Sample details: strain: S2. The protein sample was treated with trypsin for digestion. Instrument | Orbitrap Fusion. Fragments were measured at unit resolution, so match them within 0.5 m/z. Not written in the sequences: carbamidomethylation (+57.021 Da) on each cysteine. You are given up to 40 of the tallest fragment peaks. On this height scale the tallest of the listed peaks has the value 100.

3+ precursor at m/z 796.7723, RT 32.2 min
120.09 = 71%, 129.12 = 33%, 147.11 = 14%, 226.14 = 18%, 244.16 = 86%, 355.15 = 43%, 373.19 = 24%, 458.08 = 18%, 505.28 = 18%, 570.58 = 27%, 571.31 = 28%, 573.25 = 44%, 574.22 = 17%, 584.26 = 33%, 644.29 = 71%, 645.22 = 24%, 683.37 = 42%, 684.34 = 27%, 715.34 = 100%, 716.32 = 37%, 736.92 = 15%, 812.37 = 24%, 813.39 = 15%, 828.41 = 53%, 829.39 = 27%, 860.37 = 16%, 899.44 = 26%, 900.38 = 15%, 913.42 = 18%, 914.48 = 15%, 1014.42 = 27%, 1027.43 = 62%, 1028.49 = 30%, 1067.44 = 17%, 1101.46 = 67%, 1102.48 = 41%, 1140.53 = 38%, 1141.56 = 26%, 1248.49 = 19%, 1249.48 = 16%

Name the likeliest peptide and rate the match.
* KIQTLVETNLFSDALAASIEPK	very high

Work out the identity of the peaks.
120.09	Imm-F
129.12	y1-18
147.11	y1
226.14	y2-18
244.16	y2
355.15	y3-18
373.19	y3
571.31	b10^2
573.25	y5
574.22	y5 iso1
584.26	b5
644.29	y6
645.22	y6 iso1
683.37	b6
715.34	y7
716.32	y7 iso1
812.37	b7
813.39	b7 iso1
828.41	y8
829.39	y8 iso1
899.44	y9
900.38	y9 iso1
913.42	b8
1014.42	y10
1027.43	b9
1028.49	b9 iso1
1101.46	y11
1102.48	y11 iso1
1140.53	b10
1141.56	b10 iso1
1248.49	y12
1249.48	y12 iso1

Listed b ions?
b5, b6, b7, b8, b9 and b10.